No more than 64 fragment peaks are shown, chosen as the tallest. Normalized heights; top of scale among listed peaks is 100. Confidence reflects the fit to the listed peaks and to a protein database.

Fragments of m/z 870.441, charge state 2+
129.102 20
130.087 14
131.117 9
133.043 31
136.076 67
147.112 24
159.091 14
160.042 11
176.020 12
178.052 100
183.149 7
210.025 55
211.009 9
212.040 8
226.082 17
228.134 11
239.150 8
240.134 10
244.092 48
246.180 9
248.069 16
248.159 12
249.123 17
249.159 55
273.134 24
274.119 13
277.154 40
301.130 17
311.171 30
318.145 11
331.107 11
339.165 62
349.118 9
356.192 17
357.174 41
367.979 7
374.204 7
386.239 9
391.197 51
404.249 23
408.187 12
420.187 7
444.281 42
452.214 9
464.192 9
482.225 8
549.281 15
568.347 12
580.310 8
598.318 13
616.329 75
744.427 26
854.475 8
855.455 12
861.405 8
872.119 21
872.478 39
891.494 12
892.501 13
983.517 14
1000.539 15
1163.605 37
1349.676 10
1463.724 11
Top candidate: YLNWYQQKPDGTVK
How sure: near certain
Modifications: none
Molecular formula: C81H118N20O23
Monoisotopic mass: 1738.8679 Da
Matched intensity: 47%
Bonds covered: 10 of 13
Peptide ends: one end was not made by the enzyme
Identified fragments: 129.102 -> y1-H2O+, 130.087 -> y1-NH3+, 136.076 -> immonium Y, 147.112 -> y1+, 159.091 -> immonium W, 228.134 -> int(LN), 246.180 -> y2+, 249.159 -> a2+, 273.134 -> int(NW-CO), 277.154 -> b2+, 301.130 -> int(NW), 386.239 -> y4-H2O+, 391.197 -> b3+, 404.249 -> y4+, 420.187 -> int(YQQ), 464.192 -> int(NWY), 598.318 -> y6-H2O+, 616.329 -> y6+, 744.427 -> y7+, 854.475 -> y8-H2O+, 855.455 -> y8-NH3+, 872.478 -> y8+, 983.517 -> y9-NH3+, 1000.539 -> y9+, 1163.605 -> y10+, 1349.676 -> y11+, 1463.724 -> y12+

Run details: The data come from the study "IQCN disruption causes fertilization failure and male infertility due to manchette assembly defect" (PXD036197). Taxon: Mus musculus. Conditions of this sample: strain: C57BL/6J; material: testis; time: 8 weeks of age; extract: calmodulin immunoprecipitation eluate. Proteolysis was carried out with trypsin. Spectra were acquired on Q Exactive HF. The software merged each recognised isotope cluster into one peak at charge 1.